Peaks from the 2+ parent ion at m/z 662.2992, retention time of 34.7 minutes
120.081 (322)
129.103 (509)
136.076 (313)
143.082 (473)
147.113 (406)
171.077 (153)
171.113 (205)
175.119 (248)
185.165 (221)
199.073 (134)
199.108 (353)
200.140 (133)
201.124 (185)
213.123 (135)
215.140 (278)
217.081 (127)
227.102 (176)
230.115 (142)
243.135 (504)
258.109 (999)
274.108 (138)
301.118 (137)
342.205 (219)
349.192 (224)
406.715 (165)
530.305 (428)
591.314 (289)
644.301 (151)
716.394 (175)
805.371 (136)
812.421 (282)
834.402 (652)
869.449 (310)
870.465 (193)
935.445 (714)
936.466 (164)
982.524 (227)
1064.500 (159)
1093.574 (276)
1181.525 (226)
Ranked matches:
1) AADMTGADIEAMK (99%)
Molecular formula: C53H90N14O21S2
Matched intensity: 41%
Backbone bonds with an ion: 7 of 12
Residues whose order the peaks leave open: G6-D8, I9-E10, A11-M12
Peaks accounted for: y1 = 147.113; y3 = 349.192; y5 = 591.314; y8 = 834.402; y9 = 935.445; y11 = 1181.525; b2 = 143.082; b3 = 258.109; y1-H2O = 129.103; a3 = 230.115

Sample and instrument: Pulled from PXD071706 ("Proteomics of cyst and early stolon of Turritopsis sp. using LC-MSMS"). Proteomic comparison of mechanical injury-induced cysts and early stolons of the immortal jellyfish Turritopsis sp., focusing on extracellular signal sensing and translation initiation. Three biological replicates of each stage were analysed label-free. The sample: organism: Turritopsis sp; material: cyst; treatment: mechanical injury. The peptides result from digestion with trypsin. Note that the data were acquired on LTQ Orbitrap with HCD fragmentation.